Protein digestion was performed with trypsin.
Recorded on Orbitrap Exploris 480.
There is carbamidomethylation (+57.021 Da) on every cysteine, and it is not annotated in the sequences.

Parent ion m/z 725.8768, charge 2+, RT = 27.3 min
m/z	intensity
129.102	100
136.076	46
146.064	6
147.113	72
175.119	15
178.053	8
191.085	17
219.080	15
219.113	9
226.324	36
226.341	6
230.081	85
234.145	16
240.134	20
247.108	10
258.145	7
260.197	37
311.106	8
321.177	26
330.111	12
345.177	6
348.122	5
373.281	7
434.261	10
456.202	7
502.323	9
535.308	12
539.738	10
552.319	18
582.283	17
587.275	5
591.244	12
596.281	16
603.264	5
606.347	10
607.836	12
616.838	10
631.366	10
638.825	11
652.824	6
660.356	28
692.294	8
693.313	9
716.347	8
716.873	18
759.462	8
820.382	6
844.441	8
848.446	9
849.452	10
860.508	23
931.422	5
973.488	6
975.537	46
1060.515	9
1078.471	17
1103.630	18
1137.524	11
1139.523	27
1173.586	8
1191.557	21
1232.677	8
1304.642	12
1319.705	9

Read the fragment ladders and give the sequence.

Precursor m/z 725.8768 at 2+ works out to 1449.739 Da neutral mass.

Take water plus a proton (19.018) as the start and read the y series from the C-terminus:
y1 147.113: +128.095 = K
y2 260.197: +113.084 = L/I
y3 373.281: +113.084 = L/I
y4 502.323: +129.042 = E
y5 631.366: +129.043 = E
y6 759.462: +128.096 = K
y7 860.508: +101.046 = T
y8 975.537: +115.029 = D
y9 1103.630: +128.093 = K
y10 1232.677: +129.047 = E
y11 1319.705: +87.028 = S
Subtracting the last y ion from MH+: 131.04 = M

b ladder, starting at 1.007 for a proton, read from the N-terminus:
b2 219.080: +218.073 = perhaps A + M(+15.99), or M + S (order unknown)
b3 348.122: +129.042 = E
b5 591.244: +243.122 = perhaps D + K, or R + S (order unknown)
b6 692.294: +101.050 = T
b7 820.382: +128.088 = K
b9 1078.471: +258.089 = maybe E + E
b10 1191.557: +113.086 = L/I
b11 1304.642: +113.085 = L/I
Between the last b ion and the whole peptide (MH+ - H2O): 128.09 = K

For the matched peptide, MSEKDTKEEILK, the calculated mass is 1449.738 Da. The masses do not tell L from I, so that choice is not read from the ladders.

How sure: confident, 99%
Marked peaks: {"129.102": "y1-H2O+", "147.113": "y1+", "191.085": "a2+", "219.080": "b2+", "240.134": "internal EK-H2O", "258.145": "internal EK", "260.197": "y2+", "330.111": "b3-H2O+", "345.177": "internal SEK", "348.122": "b3+", "373.281": "y3+", "502.323": "y4+", "539.738": "b9++", "552.319": "y9++", "587.275": "b10-H2O++", "591.244": "b5+", "596.281": "b10++", "607.836": "y10-H2O++", "616.838": "y10++", "631.366": "y5+", "652.824": "b11++", "660.356": "y11++", "692.294": "b6+", "716.873": "p-H2O++", "759.462": "y6+", "820.382": "b7+", "860.508": "y7+", "931.422": "b8-H2O+", "975.537": "y8+", "1078.471": "b9+", "1103.630": "y9+", "1191.557": "b10+", "1232.677": "y10+", "1304.642": "b11+", "1319.705": "y11+"}
Another precursor seems to contribute: YM(+15.99)CENQATISSK (2+, m/z 724.31): y2+ 234.145, b2+ 311.106, y3+ 321.177, y4+ 434.261, y5+ 535.308, y6+ 606.347, y8+ 848.446, y10+ 1137.524